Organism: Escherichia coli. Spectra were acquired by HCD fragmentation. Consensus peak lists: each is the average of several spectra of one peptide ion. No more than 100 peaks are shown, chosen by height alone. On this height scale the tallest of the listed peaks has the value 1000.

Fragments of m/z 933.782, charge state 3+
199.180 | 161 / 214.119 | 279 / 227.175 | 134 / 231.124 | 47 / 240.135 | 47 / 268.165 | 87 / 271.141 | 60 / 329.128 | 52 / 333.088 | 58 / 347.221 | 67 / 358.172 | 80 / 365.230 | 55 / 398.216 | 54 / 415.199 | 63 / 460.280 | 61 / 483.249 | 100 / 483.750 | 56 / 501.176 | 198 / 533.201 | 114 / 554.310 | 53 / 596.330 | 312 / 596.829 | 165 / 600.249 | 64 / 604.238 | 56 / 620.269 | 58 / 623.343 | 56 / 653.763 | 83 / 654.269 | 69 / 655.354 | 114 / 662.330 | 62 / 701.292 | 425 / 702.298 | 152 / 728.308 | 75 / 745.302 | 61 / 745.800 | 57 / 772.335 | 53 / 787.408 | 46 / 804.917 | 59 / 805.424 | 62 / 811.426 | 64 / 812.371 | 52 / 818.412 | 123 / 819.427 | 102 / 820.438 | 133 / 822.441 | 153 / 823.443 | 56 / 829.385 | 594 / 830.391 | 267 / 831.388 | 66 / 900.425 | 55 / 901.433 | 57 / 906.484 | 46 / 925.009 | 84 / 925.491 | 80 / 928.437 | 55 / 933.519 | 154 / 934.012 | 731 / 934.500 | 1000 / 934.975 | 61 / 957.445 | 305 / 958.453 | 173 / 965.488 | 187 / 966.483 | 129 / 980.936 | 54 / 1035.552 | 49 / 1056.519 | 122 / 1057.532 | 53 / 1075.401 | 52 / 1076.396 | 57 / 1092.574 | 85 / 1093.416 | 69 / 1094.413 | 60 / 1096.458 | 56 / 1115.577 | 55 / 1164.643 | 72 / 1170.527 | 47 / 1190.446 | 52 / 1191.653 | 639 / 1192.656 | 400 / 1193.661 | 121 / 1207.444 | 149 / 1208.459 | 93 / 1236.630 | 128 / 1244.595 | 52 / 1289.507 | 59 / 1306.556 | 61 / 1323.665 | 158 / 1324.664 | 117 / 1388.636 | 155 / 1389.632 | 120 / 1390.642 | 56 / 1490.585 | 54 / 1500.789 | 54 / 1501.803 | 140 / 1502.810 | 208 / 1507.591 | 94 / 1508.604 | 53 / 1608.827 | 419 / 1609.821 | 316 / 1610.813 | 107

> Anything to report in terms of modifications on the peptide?
Reportable modification: yes; oxidation on M4 and oxidation on M9.

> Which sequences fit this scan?
RHGM(+15.99)GFEGM(+15.99)RVSVSGSGNVAQYAIEK, probability 90%; or RH(+15.99)GM(+15.99)GFEGMRVSVSGSGNVAQYAIEK, probability 5%

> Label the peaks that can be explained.
460.28 (y4), 623.34 (y5), 822.44 (y7), 1035.55 (y9), 1092.57 (y10), 1236.63 (y12), 1323.67 (y13), 662.33 (y13 2+), 1608.83 (y16), 804.92 (y16 2+), 1170.53 (b22 2+), 1244.60 (y24-H2O 2+), 980.94 (b19-NH3 2+), 805.42 (y16 2+ M+1), 823.44 (y7 M+1), 1324.66 (y13 M+1), 1609.82 (y16 M+1), 1610.81 (y16 M+2)

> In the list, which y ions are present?
y4, y5, y7, y9, y10, y12, y13 and y16.

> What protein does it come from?
NADP-specific glutamate dehydrogenase (gdhA, P00370), residues 225 to 250.

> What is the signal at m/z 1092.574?
m/z 1092.574 is identified as y10, representing the last 10 residues (GNVAQYAIEK), charge 1+.